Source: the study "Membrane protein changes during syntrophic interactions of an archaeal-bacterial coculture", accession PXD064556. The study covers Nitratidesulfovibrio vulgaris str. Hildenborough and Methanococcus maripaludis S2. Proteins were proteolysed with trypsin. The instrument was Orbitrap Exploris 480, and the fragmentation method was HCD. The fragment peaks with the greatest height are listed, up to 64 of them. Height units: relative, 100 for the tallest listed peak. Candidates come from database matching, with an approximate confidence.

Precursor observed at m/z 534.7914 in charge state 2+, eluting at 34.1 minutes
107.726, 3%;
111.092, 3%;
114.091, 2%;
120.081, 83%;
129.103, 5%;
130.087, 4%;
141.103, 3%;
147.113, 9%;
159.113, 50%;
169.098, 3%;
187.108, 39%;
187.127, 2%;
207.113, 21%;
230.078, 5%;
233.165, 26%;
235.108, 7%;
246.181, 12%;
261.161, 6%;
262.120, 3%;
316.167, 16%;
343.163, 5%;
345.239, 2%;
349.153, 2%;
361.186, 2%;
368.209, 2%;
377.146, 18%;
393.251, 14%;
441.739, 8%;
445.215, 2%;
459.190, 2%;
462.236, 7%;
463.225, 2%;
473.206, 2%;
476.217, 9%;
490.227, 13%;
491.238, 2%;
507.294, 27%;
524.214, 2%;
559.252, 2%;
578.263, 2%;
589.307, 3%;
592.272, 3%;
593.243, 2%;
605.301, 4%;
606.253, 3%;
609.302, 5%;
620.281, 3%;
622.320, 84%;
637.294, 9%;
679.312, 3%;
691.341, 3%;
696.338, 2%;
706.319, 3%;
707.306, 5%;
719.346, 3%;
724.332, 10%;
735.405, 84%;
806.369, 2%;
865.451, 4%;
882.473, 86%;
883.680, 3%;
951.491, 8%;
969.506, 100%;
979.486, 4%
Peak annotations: 969.51 (y(8)), 882.47 (y(7)), 622.32 (y(5)), 735.41 (y(6)), 120.08 (imm. F), 159.11 (a(2)), 187.11 (b(2)), 507.29 (y(4)), 233.17 (int(FI-CO)), 207.11 (int(SF-CO)), 377.15 (int(DNF)), 316.17 (b(3)-H2O), 393.25 (y(3)), 490.23 (int(FIDN)), 246.18 (y(2)), 476.22 (int(DNFV)), 147.11 (y(1)), 441.74 (y(7)++), 951.49 (y(8)-H2O), 235.11 (int(SF)), 261.16 (int(FI)), 343.16 (int(IDN)), 230.08 (int(DN)), 129.10 (y(1)-H2O), 865.45 (y(7)-NH3), 130.09 (y(1)-NH3), 262.12 (int(NF)), 169.10 (b(2)-H2O), 806.37 (b(7)-NH3), 361.19 (int(NFV)), 368.21 (y(6)++)
Rank 1: VSFIDNFVK
How sure: 0.99
PTMs: none
Formula: C51H77N11O14
Monoisotopic mass: 1067.5651 Da
Explained intensity: 88%
Bonds covered: 8 of 8
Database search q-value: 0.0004
From protein: peptidylprolyl isomerase (slyD, Q6LZQ2)
Position in protein: 214-222
Protein's organism: Methanococcus maripaludis
Order taken from the database: none